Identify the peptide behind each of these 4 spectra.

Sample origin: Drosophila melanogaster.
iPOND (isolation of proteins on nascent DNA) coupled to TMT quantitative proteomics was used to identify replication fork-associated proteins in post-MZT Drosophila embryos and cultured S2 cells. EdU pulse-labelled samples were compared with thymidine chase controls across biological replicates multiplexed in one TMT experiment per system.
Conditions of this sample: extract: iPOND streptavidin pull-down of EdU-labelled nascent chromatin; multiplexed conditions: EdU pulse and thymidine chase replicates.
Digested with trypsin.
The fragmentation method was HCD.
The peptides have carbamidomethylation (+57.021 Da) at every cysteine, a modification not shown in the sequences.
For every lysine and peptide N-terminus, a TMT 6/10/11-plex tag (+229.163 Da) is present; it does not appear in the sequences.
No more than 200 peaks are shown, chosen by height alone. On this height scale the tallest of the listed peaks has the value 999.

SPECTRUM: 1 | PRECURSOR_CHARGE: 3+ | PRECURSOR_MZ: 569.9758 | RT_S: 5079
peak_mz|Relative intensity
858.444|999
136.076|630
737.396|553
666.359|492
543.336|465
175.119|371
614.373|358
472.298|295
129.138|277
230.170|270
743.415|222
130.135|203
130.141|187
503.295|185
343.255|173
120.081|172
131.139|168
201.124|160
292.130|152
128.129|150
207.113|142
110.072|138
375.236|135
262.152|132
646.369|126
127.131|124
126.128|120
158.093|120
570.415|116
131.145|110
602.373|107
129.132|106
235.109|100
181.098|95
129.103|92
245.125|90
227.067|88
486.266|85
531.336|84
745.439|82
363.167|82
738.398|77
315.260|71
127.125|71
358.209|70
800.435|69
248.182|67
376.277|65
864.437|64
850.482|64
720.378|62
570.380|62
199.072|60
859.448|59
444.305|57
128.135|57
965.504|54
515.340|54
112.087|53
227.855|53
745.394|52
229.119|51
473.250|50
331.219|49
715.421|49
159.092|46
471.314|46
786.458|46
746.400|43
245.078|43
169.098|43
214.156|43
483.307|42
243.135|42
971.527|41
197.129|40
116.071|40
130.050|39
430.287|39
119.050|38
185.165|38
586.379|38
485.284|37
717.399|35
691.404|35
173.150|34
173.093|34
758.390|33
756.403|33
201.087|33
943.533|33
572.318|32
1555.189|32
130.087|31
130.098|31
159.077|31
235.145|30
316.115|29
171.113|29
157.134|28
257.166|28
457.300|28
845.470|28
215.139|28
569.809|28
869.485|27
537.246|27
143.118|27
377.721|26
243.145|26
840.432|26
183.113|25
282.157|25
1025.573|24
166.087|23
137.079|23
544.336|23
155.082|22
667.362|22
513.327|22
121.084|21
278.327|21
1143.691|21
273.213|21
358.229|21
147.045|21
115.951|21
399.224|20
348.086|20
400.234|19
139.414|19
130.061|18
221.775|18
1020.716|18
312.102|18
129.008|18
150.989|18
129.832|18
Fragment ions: y1 +R at 175.119, y2 +S at 262.152, y3 +L at 375.236, y4 +Q at 503.295, y5 +Y at 666.359, y6 +A at 737.396, y7 +I at 850.482, y8 +D at 965.504, b1 +I at 343.255, b2 +E at 472.298, b3 +A at 543.336, b4 +A at 614.373, b5 +E at 743.415, b6 +D at 858.444, b7 +I at 971.527, y1-NH3 at 158.093, y2-NH3 at 245.125, y3-NH3 at 358.209, y4-H2O at 485.284, y4-NH3 at 486.266, y4-H2O++ at 243.145, b6-H2O at 840.432, a1 at 315.260, a2 at 444.305, a3 at 515.340, a4 at 586.379, a5 at 715.421, a7 at 943.533, internal EA-CO at 173.093, internal LS-H2O at 183.113, internal EA at 201.087, internal LS at 201.124, internal AY-CO at 207.113, internal ED-H2O at 227.067, internal DI at 229.119, internal AY at 235.109, internal ED at 245.078, internal YQ at 292.130, internal AED at 316.115, internal AYQ at 363.167, imm. R-NH3 at 112.087, imm. Y at 136.076, tag ion at 230.170, reporter at 126.128, reporter at 127.125, reporter at 127.131, reporter at 128.129, reporter at 128.135, reporter at 129.132, reporter at 129.138, reporter at 130.135, reporter at 130.141, reporter at 131.139, reporter at 131.145, imm. Y 13C at 137.079, b3 13C at 544.336, y5 13C at 667.362, y6 13C at 738.398, b6 13C at 859.448
Proposed sequence: IEAAEDIAYQLSR
Certainty: 99%
Backbone bonds with an ion: 12 of 12; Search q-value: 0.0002; Organism: Drosophila melanogaster; Observed mass: 1706.906 Da

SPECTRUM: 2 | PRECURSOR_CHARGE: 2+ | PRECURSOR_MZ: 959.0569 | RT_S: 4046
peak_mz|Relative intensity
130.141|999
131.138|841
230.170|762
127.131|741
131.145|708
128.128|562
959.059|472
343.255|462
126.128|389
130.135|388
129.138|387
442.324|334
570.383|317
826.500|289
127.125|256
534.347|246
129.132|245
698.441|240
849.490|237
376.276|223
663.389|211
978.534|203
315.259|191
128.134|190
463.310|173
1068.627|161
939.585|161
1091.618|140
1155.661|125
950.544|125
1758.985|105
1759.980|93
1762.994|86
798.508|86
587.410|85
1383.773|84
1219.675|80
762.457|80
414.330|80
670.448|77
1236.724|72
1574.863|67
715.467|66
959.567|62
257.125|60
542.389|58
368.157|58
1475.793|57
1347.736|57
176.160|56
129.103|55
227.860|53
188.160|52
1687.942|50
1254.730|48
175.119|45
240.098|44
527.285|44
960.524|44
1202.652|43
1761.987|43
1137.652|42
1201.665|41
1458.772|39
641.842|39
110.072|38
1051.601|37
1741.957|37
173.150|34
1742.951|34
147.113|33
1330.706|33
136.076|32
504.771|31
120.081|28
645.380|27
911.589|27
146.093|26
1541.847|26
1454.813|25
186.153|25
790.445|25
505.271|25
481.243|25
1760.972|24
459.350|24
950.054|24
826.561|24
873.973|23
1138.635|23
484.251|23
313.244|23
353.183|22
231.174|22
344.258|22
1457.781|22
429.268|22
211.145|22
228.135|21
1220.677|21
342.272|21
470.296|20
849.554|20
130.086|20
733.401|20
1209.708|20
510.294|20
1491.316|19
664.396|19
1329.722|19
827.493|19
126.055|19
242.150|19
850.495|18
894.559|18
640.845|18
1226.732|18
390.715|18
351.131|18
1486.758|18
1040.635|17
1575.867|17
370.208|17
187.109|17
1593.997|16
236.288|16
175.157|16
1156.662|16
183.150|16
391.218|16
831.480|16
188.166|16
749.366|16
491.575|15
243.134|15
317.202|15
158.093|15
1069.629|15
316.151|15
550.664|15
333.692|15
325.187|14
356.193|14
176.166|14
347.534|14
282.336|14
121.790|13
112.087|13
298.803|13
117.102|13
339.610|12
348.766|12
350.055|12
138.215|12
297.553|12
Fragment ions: y1 +K at 376.276, y2 +S at 463.310, y3 +A at 534.347, y4 +E at 663.389, y5 +V at 762.457, y6 +S at 849.490, y7 +E at 978.534, y8 +L at 1091.618, y9 +Q at 1219.675, y10 +Q at 1347.736, y11 +Q at 1475.793, y12 +V at 1574.863, b1 +L at 343.255, b2 +V at 442.324, b3 +Q at 570.383, b4 +Q at 698.441, b5 +Q at 826.500, b6 +L at 939.585, b7 +E at 1068.627, b8 +S at 1155.661, b9 +V at 1254.730, b10 +E at 1383.773, b11 +A at 1454.813, b12 +S at 1541.847, y4-H2O at 645.380, y6-H2O at 831.480, y9-H2O at 1201.665, y9-NH3 at 1202.652, y10-H2O at 1329.722, y10-NH3 at 1330.706, y11-H2O at 1457.781, y11-NH3 at 1458.772, b7-NH3 at 1051.601, b8-H2O at 1137.652, b8-NH3 at 1138.635, b9-H2O at 1236.724, a1 at 315.259, a2 at 414.330, a3 at 542.389, a4 at 670.448, a5 at 798.508, a6 at 911.589, a7 at 1040.635, a9 at 1226.732, p-H2O++ at 950.054, p-NH3++ at 950.544, p++ at 959.059, internal SV at 187.109, internal VQ at 228.135, internal QL at 242.150, internal LE at 243.134, internal QQ at 257.125, internal ESV at 316.151, internal VQQ at 356.193, internal QQL at 370.208, internal VQQQ at 484.251, tag ion at 230.170, reporter at 126.128, reporter at 127.125, reporter at 127.131, reporter at 128.128, reporter at 128.134, reporter at 129.132, reporter at 129.138, reporter at 130.135, reporter at 130.141, reporter at 131.138, reporter at 131.145, tag ion 13C at 231.174, b1 13C at 344.258, y4 13C at 664.396, y6 13C at 850.495, p++ 13C at 959.567, b7 13C at 1069.629, b8 13C at 1156.662, y9 13C at 1220.677, y12 13C at 1575.867
Proposed sequence: LVQQQLESVEASK
Certainty: 99%
Backbone bonds with an ion: 12 of 12; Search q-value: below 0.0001; Organism: Drosophila melanogaster; Observed mass: 1916.099 Da

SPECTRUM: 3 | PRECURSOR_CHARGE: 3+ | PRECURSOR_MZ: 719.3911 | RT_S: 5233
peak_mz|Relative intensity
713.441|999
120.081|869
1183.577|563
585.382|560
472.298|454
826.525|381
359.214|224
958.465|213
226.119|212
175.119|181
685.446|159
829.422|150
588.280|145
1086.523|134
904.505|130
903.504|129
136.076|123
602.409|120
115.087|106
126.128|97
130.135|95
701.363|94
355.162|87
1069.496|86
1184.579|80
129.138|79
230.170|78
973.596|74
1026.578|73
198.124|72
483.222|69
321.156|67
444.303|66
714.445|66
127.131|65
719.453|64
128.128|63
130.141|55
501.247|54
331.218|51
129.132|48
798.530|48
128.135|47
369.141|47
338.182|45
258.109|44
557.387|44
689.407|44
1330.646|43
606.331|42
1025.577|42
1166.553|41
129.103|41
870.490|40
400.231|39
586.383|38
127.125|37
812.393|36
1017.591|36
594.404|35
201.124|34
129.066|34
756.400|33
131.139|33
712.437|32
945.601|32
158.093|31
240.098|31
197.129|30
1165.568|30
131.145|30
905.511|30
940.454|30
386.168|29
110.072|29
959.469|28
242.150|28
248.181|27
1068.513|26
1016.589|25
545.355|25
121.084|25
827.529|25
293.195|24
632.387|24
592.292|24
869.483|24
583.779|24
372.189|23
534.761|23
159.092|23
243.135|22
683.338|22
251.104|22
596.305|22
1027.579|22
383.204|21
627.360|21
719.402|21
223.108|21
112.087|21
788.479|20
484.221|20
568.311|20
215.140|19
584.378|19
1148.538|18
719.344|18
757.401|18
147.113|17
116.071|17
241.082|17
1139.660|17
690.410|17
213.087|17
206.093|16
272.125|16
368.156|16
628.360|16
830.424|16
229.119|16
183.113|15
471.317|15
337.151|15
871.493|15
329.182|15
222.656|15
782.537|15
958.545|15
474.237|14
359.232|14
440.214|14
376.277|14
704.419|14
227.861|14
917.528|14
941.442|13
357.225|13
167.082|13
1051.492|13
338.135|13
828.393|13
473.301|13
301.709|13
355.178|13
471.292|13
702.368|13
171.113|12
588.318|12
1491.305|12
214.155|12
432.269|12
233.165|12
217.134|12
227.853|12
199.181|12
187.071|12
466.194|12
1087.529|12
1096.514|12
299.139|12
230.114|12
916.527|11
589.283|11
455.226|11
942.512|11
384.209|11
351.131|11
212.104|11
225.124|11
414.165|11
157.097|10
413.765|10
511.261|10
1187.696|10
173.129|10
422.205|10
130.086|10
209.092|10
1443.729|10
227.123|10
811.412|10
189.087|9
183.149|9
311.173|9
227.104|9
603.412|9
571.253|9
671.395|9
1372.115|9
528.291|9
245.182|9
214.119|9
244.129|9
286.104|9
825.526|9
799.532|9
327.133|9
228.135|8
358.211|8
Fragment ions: y1 +R at 175.119, y2 +Y at 338.182, y3 +Y at 501.247, y4 +S at 588.280, y5 +L at 701.363, y6 +Q at 829.422, y7 +E at 958.465, y8 +Q at 1086.523, y9 +P at 1183.577, y9++ at 592.292, y10 +F at 1330.646, y11 +L at 1443.729, b1 +E at 359.214, b2 +I at 472.298, b3 +L at 585.382, b4 +Q at 713.441, b5 +L at 826.525, b6 +F at 973.596, y1-NH3 at 158.093, y2-NH3 at 321.156, y4-NH3 at 571.253, y6-H2O at 811.412, y6-NH3 at 812.393, y7-H2O at 940.454, y7-NH3 at 941.442, y8-H2O at 1068.513, y8-NH3 at 1069.496, y8-H2O++ at 534.761, y9-H2O at 1165.568, y9-NH3 at 1166.553, y9-NH3++ at 583.779, a1 at 331.218, a2 at 444.303, a3 at 557.387, a4 at 685.446, a5 at 798.530, a6 at 945.601, internal LS-CO at 173.129, internal LS-H2O at 183.113, internal PQ-CO at 198.124, internal LS at 201.124, internal LQ-CO at 214.155, internal SY-CO at 223.108, internal PQ at 226.119, internal QE-CO at 230.114, internal QE-H2O at 240.098, internal LQ at 242.150, internal SY at 251.104, internal QE at 258.109, internal YY-CO at 299.139, internal QLS-H2O at 311.173, internal YY at 327.133, internal QLS at 329.182, internal PQE-H2O at 337.151, internal PQE at 355.162, internal LFP at 358.211, internal QEQ-H2O at 368.156, internal QEQ at 386.168, internal SYY at 414.165, internal PQEQ at 483.222, internal PQEQL at 596.305, internal PQEQLS at 683.338, imm. R-NH3 at 112.087, imm. F at 120.081, imm. Y at 136.076, tag ion at 230.170, reporter at 126.128, reporter at 127.125, reporter at 127.131, reporter at 128.128, reporter at 128.135, reporter at 129.132, reporter at 129.138, reporter at 130.135, reporter at 130.141, reporter at 131.139, reporter at 131.145, imm. F 13C at 121.084, internal PQ 13C at 227.123, b2 13C at 473.301, internal PQEQ 13C at 484.221, b3 13C at 586.383, y4 13C at 589.283, y5 13C at 702.368, b4 13C at 714.445, a5 13C at 799.532, b5 13C at 827.529, y6 13C at 830.424, y7 13C at 959.469, y8 13C at 1087.529, y9 13C at 1184.579
Proposed sequence: EILQLFPQEQLSYYR
Certainty: 99%
Backbone bonds with an ion: 14 of 14; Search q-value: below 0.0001; Organism: Drosophila melanogaster; Observed mass: 2155.151 Da

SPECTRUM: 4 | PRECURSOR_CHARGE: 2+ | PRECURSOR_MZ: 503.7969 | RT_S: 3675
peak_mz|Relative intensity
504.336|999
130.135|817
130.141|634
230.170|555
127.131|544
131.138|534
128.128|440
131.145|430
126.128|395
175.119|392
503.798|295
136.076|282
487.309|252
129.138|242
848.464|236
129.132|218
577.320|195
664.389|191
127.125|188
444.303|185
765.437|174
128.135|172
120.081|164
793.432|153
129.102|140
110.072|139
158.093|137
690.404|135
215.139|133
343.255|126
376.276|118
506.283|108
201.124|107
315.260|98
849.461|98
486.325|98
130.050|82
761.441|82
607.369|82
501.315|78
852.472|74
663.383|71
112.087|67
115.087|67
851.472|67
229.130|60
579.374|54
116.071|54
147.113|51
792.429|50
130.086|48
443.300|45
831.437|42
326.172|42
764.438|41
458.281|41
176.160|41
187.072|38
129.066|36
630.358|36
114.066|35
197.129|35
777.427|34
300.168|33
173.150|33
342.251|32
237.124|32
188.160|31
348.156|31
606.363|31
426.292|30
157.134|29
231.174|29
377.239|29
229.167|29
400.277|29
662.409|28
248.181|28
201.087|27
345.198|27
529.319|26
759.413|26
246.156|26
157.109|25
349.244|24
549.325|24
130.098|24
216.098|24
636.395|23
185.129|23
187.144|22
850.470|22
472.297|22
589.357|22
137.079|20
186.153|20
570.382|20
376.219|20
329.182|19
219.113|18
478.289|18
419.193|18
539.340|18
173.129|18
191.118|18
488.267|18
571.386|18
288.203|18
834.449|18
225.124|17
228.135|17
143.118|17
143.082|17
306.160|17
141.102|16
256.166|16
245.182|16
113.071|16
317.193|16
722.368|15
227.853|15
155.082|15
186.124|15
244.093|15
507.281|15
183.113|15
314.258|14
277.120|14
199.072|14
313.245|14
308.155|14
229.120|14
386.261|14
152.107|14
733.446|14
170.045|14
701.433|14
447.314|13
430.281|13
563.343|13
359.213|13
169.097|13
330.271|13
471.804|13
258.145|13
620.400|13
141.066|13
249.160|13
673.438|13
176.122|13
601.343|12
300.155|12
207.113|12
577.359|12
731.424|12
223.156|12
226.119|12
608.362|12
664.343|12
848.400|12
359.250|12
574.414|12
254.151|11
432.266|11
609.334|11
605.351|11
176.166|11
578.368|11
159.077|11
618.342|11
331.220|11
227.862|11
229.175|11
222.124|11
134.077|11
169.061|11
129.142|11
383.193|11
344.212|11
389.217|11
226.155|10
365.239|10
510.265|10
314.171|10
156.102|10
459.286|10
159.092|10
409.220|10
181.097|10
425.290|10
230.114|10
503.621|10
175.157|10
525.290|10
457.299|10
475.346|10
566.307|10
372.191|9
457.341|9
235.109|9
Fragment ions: y1 +R at 175.119, y2 +A at 246.156, y3 +A at 317.193, y4 +L at 430.281, y5 +A at 501.315, y6 +E at 630.358, b1 +F at 377.239, b2 +E at 506.283, b3 +A at 577.320, b4 +L at 690.404, b5 +A at 761.441, y1-H2O at 157.109, y1-NH3 at 158.093, y2-NH3 at 229.130, y3-NH3 at 300.168, b2-H2O at 488.267, a1 at 349.244, a2 at 478.289, a3 at 549.325, a4 at 662.409, a5 at 733.446, p++ at 503.798, internal ALA at 256.166, internal EAL at 314.171, imm. R-NH3 at 112.087, imm. F at 120.081, tag ion at 230.170, reporter at 126.128, reporter at 127.125, reporter at 127.131, reporter at 128.128, reporter at 128.135, reporter at 129.132, reporter at 129.138, reporter at 129.142, reporter at 130.135, reporter at 130.141, reporter at 131.138, reporter at 131.145, y1 13C at 176.122, tag ion 13C at 231.174, b2 13C at 507.281
Proposed sequence: FEALAAR
Certainty: 99%
Backbone bonds with an ion: 6 of 6; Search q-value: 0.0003; Observed mass: 1005.579 Da